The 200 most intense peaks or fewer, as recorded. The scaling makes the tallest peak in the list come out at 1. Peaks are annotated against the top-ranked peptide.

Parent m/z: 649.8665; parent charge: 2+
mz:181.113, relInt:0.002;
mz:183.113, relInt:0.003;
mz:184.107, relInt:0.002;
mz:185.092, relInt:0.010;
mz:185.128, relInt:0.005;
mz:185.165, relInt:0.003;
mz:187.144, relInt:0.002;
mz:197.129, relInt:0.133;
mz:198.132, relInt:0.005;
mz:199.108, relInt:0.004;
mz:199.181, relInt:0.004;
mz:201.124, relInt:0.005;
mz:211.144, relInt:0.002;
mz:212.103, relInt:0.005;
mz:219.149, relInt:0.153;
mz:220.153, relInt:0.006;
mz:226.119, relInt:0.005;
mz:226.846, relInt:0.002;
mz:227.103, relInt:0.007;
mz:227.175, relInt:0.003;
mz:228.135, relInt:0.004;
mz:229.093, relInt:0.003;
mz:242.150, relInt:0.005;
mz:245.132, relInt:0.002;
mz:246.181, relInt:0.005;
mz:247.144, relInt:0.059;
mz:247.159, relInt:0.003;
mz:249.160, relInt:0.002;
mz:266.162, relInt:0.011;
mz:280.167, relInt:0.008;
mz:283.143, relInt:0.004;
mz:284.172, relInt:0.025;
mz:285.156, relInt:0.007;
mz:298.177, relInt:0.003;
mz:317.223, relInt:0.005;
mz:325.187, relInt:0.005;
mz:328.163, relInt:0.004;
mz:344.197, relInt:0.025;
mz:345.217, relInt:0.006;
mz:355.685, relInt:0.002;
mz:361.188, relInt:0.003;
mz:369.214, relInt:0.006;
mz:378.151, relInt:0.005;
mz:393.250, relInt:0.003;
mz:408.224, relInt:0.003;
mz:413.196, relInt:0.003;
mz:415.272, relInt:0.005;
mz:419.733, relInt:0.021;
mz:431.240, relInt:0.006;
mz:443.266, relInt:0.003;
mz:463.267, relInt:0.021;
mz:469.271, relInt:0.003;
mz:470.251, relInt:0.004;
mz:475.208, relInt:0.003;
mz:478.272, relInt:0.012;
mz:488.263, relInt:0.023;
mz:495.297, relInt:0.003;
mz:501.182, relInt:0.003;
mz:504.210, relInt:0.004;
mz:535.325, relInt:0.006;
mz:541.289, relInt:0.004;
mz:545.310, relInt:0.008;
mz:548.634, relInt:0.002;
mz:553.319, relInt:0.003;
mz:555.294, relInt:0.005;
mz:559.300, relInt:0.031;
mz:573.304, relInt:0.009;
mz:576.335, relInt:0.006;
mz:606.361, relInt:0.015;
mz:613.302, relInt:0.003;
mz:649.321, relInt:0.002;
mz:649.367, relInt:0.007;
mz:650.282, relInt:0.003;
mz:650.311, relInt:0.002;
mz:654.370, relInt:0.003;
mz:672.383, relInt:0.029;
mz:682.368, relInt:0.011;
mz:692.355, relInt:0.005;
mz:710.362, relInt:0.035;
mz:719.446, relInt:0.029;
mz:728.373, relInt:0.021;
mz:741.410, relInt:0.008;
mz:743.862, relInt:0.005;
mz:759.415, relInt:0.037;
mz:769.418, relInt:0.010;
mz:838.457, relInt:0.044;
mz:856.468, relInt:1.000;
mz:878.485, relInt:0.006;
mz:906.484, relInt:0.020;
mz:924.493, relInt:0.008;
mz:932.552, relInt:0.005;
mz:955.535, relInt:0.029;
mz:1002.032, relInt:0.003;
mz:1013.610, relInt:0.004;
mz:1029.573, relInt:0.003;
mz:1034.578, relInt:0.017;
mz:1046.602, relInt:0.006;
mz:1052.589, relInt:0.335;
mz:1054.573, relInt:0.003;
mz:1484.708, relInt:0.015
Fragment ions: 183.113 int SL-H2O; 185.092 int PS; 185.128 int LA; 197.129 int VP; 198.132 int VP 13C; 201.124 int SL; 219.149 a2; 220.153 a2 13C; 242.150 int LAG; 247.144 b2; 266.162 y2-H2O; 280.167 int PSL-H2O; 284.172 y2; 298.177 int PSL; 344.197 b3; 369.214 int PSLA; 393.250 int VPVP; 413.196 int AGFH; 415.272 a4; 419.733 y8-H2O++; 431.240 y3; 443.266 b4; 469.271 y9-H2O++; 470.251 y4-H2O; 478.272 y9++; 488.263 y4; 559.300 y5; 573.304 int PSLAGF; 576.335 y11++; 672.383 y6; 741.410 y7-H2O; 759.415 y7; 838.457 y8-H2O; 856.468 y8; 955.535 y9; 1034.578 y10-H2O; 1052.589 y10
Putative peptide: FVPVPSLAGFHK (0.99)
Elemental formula: C64H95N15O14; Calculated monoisotopic mass: 1297.7183 Da; Precursor error: +0.1 ppm; Cleavages seen: 10 of 11; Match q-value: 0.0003; Source protein: Small ribosomal subunit protein eS7A (RPS7A, P26786); Neutral mass: 1297.718 Da; Cleavage: one end was not made by the enzyme

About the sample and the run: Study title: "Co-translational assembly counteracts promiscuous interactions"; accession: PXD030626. This sample is of Saccharomyces cerevisiae origin. The sample: material: affinity pull-down eluate. The proteins were cleaved with trypsin. Recorded on Orbitrap Fusion Lumos. Peaks come from MaxQuant's processed lists, in which most multiply charged fragments are given as 1+.